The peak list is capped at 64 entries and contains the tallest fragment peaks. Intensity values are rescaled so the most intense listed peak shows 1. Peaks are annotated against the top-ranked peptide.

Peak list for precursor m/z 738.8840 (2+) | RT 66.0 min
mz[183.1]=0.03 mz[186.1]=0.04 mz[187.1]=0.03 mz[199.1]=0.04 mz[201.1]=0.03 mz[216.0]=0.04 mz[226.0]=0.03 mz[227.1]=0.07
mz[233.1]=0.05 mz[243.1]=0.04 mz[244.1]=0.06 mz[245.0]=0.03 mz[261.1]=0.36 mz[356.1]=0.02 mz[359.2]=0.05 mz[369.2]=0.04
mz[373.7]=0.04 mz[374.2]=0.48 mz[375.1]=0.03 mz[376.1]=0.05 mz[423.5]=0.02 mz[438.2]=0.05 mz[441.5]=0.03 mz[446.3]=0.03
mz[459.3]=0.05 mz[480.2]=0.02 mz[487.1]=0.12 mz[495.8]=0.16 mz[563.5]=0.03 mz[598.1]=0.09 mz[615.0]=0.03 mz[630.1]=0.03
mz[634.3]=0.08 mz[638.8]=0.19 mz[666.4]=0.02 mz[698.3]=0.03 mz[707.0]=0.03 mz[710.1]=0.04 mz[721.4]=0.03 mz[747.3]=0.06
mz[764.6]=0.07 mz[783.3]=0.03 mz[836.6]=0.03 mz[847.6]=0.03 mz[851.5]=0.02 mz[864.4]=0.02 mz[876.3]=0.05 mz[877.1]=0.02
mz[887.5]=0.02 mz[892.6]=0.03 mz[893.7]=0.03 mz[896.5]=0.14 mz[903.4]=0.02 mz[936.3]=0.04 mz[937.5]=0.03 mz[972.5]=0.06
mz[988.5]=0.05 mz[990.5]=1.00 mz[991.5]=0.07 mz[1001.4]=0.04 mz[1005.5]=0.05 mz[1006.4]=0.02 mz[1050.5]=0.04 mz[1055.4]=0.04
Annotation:
990.5 y9
495.8 y9²⁺
261.1 b2 +ME
374.2 b3 +L
487.1 b4 +L
988.5 b9
359.2 y3-NH3
747.3 y7-NH3
972.5 y9-H2O
243.1 b2-H2O
356.1 b3-H2O
233.1 a2
459.3 a4
375.1 b3 13C
991.5 y9 13C
Putative peptide: MELLPETSSLTQK
Reliability: almost certain, 99%
Modified residues: none; Elemental formula: C63H109N15O23S; Precursor mass error: -0.5 ppm; Explained intensity: 55%; Source protein: Cilia- and flagella-associated protein 36 (Cfap36, Q8C6E0); Location: 231-243; Species: Mus musculus; Neutral mass: 1475.753 Da; Order not fixed by the main ion series: M1-E2, P5-S9, L10-K13

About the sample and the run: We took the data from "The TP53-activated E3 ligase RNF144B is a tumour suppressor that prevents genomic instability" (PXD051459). The sample was prepared from Mus musculus. Recorded for this sample: material: oncogene-expressing (E1A, HRas G12V) mouse embryonic fibroblasts; genotype: Rnf144b knockdown (shRNA); medium: DMEM with 10% FBS. The peptides result from digestion with trypsin. Tandem mass spectra were obtained on Orbitrap Eclipse by means of HCD fragmentation. Fragment masses are of low resolution, good to about 0.5 m/z.